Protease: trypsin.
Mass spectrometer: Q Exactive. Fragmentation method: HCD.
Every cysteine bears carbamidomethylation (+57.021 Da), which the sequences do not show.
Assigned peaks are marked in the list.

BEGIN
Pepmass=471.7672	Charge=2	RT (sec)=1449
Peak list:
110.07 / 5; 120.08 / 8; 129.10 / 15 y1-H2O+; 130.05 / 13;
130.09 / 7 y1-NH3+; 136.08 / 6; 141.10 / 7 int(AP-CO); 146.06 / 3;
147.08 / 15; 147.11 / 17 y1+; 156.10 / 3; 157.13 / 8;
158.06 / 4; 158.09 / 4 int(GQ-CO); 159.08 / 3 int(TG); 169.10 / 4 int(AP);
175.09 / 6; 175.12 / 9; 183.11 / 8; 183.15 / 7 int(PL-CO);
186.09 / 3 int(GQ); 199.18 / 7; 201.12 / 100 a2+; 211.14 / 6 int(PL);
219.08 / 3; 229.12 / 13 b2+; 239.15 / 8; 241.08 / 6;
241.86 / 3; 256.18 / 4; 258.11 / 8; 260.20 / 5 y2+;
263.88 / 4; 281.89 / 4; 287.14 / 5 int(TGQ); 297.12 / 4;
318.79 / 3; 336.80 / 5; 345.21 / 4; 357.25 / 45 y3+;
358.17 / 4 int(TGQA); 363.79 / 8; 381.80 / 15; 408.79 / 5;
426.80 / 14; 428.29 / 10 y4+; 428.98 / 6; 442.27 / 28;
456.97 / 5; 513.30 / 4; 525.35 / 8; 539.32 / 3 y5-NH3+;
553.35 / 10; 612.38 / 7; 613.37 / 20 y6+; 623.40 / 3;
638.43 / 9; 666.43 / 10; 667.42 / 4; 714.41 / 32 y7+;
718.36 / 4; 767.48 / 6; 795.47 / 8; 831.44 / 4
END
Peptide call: DLTGQAPLK
How sure: firm, 99%
Modifications: none; Error: +1.7 ppm; Explained intensity: 50%; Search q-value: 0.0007; Neutral mass: 941.520 Da; Order not fixed by the main ion series: D1-L2, G4-Q5